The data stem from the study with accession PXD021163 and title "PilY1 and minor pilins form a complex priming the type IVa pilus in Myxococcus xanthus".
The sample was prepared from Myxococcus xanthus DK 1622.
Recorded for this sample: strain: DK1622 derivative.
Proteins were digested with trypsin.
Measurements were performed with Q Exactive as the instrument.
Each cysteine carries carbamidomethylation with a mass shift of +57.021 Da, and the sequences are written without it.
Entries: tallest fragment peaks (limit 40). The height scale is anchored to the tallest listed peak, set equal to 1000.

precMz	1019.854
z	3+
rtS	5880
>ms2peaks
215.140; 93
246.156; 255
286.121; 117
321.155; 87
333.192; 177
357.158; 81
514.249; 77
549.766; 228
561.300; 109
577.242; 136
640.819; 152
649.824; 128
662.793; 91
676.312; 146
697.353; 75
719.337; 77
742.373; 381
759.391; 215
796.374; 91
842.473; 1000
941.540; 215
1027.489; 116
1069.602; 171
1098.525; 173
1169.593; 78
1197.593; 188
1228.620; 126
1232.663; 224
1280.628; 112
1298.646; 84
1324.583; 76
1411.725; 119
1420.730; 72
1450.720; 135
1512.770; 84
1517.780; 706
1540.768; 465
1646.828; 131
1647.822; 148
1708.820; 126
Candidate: LDRDLEPGMAVTIEPGMYQVPAILSDAR (almost certain)
Monoisotopic mass: 3056.5311 Da
Share of listed intensity explained: 85%
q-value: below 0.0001
Observed mass: 3056.540 Da
Stretches of unproven order: L1-E6, P7-M9, G16-M17, P21-I23, L24-D26, A27-R28
Assigned peaks: {"internal TI": 215.14, "y2": 246.16, "internal PGM": 286.12, "internal PGMA": 357.16, "b9^2+": 514.25, "b10^2+": 549.77, "y5": 561.30, "internal PGMYQ": 577.24, "b12-H2O^2+": 640.82, "b12^2+": 649.82, "internal PGMYQV": 676.31, "b6": 742.37, "y14^2+": 759.39, "y8": 842.47, "y9": 941.54, "b9": 1027.49, "y10": 1069.60, "b10": 1098.53, "a11": 1169.59, "b11": 1197.59, "y11": 1232.66, "b12-H2O": 1280.63, "b12": 1298.65, "b13": 1411.73, "y13": 1420.73, "a14": 1512.77, "y14": 1517.78, "b14": 1540.77, "y15": 1646.83, "y15 isotope": 1647.82}